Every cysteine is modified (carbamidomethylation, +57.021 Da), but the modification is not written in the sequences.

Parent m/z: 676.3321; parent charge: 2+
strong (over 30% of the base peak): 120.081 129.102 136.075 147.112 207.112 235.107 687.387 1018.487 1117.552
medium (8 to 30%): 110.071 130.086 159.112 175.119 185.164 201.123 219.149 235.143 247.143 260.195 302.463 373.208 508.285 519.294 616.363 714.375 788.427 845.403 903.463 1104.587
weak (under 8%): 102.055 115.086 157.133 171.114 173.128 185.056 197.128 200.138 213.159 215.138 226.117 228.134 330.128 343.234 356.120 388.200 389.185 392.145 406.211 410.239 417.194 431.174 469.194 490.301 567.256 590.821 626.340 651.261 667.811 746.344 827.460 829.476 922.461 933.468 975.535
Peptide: AYVDDTPALQMK
Estimated confidence: 0.99
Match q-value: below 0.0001
From protein: Bifunctional glutamate/proline--tRNA ligase (A0A7M7QFY7)
Location: 306-317
Protein's organism: Nasonia vitripennis
Measured neutral mass: 1350.650 Da
Order taken from the database: A1-Y2, P7-A8, Q10-M11
Labelled peaks:
147.112: y1
406.211: y3
519.294: y4
687.387: y6
788.427: y7
903.463: y8
1018.487: y9
1117.552: y10
235.107: b2
129.102: y1-H2O
130.086: y1-NH3
388.200: y3-H2O
389.185: y3-NH3
207.112: a2
667.811: precursor-NH3++
330.128: internal VDD
410.239: internal PALQ
431.174: internal VDDT
136.075: imm. Y

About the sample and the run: The sample derives from Nasonia vitripennis. Proteomic profiling of heads, legs and testes of Nasonia vitripennis males across four successive pupal stages (white, red-eyed white, bicolor, black nymph), with a focus on testis differentiation. Each tissue and stage was sampled as three independent pools of 64 wasps. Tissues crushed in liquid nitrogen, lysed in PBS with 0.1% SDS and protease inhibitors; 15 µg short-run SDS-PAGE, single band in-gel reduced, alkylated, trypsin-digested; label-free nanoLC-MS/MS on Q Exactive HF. The digesting enzyme was trypsin. Source instrument: Q Exactive HF.